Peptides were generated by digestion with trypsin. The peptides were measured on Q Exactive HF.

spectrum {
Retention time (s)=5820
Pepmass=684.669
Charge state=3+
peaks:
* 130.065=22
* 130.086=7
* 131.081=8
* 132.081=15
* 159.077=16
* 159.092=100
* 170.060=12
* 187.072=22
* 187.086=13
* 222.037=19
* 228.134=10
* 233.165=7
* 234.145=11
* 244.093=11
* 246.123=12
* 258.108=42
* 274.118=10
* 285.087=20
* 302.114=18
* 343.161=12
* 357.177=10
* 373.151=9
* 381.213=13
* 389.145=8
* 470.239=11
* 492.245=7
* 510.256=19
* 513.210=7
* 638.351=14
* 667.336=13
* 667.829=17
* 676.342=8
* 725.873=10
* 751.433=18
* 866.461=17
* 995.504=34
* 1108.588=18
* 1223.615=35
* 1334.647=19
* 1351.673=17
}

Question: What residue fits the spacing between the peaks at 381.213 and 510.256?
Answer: Observed difference: 129.043. Matching residue: glutamate (E). Residue mass: 129.043.

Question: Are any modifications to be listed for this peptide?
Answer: None to report.

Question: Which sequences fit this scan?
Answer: ASWDAAVQDIEDLKEFSK, probability 99%

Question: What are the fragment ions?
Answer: 234.145 is y2, 381.213 is y3, 510.256 is y4, 638.351 is y5, 751.433 is y6, 866.461 is y7, 995.504 is y8, 1108.588 is y9, 1223.615 is y10, 1351.673 is y11, 676.342 is y11++, 725.873 is y12++, 159.077 is b2, 130.086 is y1-NH3, 492.245 is y4-H2O, 1334.647 is y11-NH3, 667.336 is y11-H2O++, 667.829 is y11-NH3++, 513.210 is b5-H2O, 131.081 is a2, 187.072 is internal DA, 228.134 is internal VQ, 244.093 is internal QD, 246.123 is internal SW-CO, 258.108 is internal DAA, 274.118 is internal SW, 302.114 is internal WD, 343.161 is internal VQD, 357.177 is internal QDI, 373.151 is internal WDA, 389.145 is internal SWD, 159.092 is imm W